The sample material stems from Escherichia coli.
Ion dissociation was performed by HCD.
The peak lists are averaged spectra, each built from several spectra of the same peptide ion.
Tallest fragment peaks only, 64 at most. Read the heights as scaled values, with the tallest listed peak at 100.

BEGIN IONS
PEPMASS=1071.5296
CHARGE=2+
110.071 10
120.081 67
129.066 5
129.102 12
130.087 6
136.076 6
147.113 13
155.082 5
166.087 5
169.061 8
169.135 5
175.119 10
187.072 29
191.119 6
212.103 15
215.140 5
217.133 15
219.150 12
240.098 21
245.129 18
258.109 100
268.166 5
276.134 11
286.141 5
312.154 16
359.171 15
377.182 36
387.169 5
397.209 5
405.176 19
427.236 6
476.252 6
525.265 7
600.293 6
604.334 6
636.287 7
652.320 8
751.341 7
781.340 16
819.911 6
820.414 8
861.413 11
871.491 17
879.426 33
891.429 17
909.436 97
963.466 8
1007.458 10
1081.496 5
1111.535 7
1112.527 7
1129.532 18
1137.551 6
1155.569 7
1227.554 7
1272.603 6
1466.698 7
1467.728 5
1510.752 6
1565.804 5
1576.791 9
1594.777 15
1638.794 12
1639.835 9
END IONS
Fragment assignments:
147.113,y_1+ +K
604.334,y_5+
871.491,y_8+ +PGI
1081.496,y_10+ +GD(+37.96)
819.911,y_15++
187.072,b_2+ +EG
258.109,b_3+ +A
405.176,b_4+ +F
129.102,y_1-H2O+
130.087,y_1-NH3+
169.061,b_2-H2O+
240.098,b_3-H2O+
387.169,b_4-H2O+
377.182,a_4+
268.166,PGI internal
276.134,GAF internal
397.209,PGIE internal
525.265,PGIEQ internal
120.081,immonium F
820.414,y_15++ M+1
Candidate sequences:
1. EGAFVPFVTLGDPGIEQSLK + a potassium ion in place of a proton (+37.956 Da) (site open) - 90%
Protein: Tryptophan synthase alpha chain (trpA, P0A877)
Protein positions: 16-35